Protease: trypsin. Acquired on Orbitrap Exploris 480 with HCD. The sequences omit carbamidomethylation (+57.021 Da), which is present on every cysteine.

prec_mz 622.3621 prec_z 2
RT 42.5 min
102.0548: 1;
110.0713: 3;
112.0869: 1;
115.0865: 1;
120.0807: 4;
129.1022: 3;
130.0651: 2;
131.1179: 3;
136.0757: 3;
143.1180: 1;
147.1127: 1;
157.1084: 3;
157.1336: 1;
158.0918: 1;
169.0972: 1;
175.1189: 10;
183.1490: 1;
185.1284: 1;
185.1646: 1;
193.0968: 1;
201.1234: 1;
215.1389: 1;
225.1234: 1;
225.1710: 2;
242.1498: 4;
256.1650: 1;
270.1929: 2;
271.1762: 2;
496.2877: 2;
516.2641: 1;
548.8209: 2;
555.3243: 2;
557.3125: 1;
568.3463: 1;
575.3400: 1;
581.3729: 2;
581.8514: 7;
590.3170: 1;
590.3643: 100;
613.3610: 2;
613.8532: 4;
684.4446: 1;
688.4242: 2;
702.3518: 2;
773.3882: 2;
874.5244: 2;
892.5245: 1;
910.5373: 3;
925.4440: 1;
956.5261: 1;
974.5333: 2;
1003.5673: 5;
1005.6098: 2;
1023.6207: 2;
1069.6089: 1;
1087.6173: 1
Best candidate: RLPELM[Oxidation]SLLR (confidence 90%)
Modifications: oxidation on M6
Molecular formula: C54H98N16O15S
Matched intensity: 67%
Cleavages seen: 5 of 9
Residues whose order the peaks leave open: P3-E4, L5-L8
Identified fragments:
  175.12 y1 +R
  974.53 y8
  1087.62 y9 +L
  270.19 b2 +RL
  496.29 b4 +PE
  956.53 b8
  1069.61 b9 +L
  157.11 y1-H2O
  158.09 y1-NH3
  271.18 y2-NH3
  684.44 y6-CH4SO
  910.54 y8-CH4SO
  1023.62 y9-CH4SO
  892.52 b8-CH4SO
  1005.61 b9-CH4SO
  590.36 parent-CH4SO^2
  613.36 parent-H2O^2
  613.85 parent-NH3^2
  102.05 imm(E)
  112.09 imm(R-NH3)